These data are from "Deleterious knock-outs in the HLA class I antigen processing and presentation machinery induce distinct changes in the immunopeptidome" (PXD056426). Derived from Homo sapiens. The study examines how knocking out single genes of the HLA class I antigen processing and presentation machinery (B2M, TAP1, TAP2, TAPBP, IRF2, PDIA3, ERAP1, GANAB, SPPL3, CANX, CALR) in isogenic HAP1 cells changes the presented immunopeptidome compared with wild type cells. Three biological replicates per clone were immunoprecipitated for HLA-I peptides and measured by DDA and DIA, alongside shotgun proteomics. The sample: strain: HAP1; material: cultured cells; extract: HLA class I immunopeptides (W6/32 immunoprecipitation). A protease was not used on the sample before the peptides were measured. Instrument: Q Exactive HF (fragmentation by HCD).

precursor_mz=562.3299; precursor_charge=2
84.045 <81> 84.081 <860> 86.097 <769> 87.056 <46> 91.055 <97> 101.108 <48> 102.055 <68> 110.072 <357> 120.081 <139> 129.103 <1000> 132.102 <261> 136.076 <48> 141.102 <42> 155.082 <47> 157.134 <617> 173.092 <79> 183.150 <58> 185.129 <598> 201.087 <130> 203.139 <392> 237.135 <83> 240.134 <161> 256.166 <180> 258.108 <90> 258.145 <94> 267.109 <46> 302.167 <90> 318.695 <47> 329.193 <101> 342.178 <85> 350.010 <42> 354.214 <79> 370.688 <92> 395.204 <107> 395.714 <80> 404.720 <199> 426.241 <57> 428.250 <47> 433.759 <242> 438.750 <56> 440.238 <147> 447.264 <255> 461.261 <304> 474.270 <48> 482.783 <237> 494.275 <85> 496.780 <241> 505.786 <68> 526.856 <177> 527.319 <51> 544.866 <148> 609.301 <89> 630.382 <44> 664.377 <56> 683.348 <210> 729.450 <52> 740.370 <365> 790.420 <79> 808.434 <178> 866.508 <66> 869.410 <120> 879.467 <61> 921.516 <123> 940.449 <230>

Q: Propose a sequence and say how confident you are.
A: KEHVDKAIAL
Probability: 99%

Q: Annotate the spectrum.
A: [(132.102, "y1"), (203.139, "y2"), (630.382, "y6"), (729.450, "y7"), (866.508, "y8"), (433.759, "y8(2+)"), (258.145, "b2"), (395.204, "b3"), (494.275, "b4"), (609.301, "b5"), (808.434, "b7"), (404.720, "b7(2+)"), (921.516, "b8"), (461.261, "b8(2+)"), (496.780, "b9(2+)"), (185.129, "y2-H2O"), (240.134, "b2-H2O"), (790.420, "b7-H2O"), (395.714, "b7-H2O(2+)"), (101.108, "a1"), (256.166, "internal-AIA"), (428.250, "internal-DKAI"), (84.045, "immonium E-H2O"), (84.081, "immonium K-NH3"), (86.097, "immonium L/I"), (102.055, "immonium E"), (110.072, "immonium H")]

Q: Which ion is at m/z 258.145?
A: m/z 258.145 is b2: the first 2 residues (KE), charge 1+.

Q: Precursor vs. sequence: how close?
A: The m/z calculates to 562.3271, so the error is +4.9 ppm.

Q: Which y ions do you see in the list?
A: y1, y2, y6, y7 and y8.

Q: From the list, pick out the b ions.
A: b2, b3, b4, b5, b7, b8 and b9.